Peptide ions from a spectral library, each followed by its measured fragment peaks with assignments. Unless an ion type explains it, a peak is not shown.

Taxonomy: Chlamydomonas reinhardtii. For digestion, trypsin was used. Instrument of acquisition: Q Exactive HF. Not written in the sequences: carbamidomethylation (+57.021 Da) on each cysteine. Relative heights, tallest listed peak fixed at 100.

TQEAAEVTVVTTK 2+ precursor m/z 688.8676
147.113	3	y1
212.103	5	b2-H2O
230.114	32	b2
248.160	3	y2
258.109	2	int. QE
272.125	3	int. EAA
329.146	3	int. QEA
342.131	4	b3-NH3
349.209	17	y3
359.157	18	b3
430.195	4	b4
448.277	26	y4
547.346	10	y5
648.396	32	y6
747.461	33	y7
876.509	41	y8
947.542	64	y9
1018.580	62	y10
1147.623	100	y11
Confidence: 0.99